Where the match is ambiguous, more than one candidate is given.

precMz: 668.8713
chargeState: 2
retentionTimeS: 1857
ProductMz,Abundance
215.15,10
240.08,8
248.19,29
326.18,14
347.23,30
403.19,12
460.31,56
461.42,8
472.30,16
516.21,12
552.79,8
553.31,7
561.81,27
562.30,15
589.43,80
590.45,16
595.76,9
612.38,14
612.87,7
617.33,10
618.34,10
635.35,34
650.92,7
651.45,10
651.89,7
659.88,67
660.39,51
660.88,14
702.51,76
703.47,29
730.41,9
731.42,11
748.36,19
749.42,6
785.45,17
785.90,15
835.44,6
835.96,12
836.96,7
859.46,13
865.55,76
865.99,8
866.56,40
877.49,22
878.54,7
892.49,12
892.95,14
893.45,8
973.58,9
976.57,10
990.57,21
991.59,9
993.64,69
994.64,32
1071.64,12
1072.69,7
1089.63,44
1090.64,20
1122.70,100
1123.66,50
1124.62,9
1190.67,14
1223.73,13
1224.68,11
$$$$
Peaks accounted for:
- 248.19: y2
- 347.23: y3
- 460.31: y4
- 589.43: y5
- 702.51: y6
- 865.55: y7
- 993.64: y8
- 1122.70: y9
- 561.81: y9 2+
- 1223.73: y10
- 612.38: y10 2+
- 215.15: b2
- 472.30: b4
- 635.35: b5
- 748.36: b6
- 877.49: b7
- 990.57: b8
- 1089.63: b9
- 1190.67: b10
- 976.57: y8-NH3
- 326.18: b3-H2O
- 617.33: b5-H2O
- 730.41: b6-H2O
- 731.42: b6-NH3
- 859.46: b7-H2O
- 973.58: b8-NH3
- 1071.64: b9-H2O
- 659.88: prec-H2O 2+
- 461.42: y4 13C
- 590.45: y5 13C
- 703.47: y6 13C
- 749.42: b6 13C
- 878.54: b7 13C
- 991.59: b8 13C
- 994.64: y8 13C
- 1090.64: b9 13C
- 1123.66: y9 13C
- 1224.68: y10 13C
Possible sequences:
1. LTEQYLELVTK - 0.99
Modifications: none | Formula: C61H101N13O20 | Calculated mass: 1335.7286 Da | Intensity explained: 77% | Bond coverage: 10 of 10 | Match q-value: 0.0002 | Source protein: Small ribosomal subunit protein bS6 (rpsF, Q8G756) | Residues: 25-35 | Species: Bifidobacterium longum

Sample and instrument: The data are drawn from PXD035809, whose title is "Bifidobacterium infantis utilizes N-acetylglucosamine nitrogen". Species in the dataset: Bifidobacterium longum subsp. infantis and Bifidobacterium longum subsp. infantis ATCC 15697 = JCM 1222 = DSM 20088. Digestion was done with trypsin. Instrument | Orbitrap Fusion. Expect fragment mass errors of up to 0.5 m/z.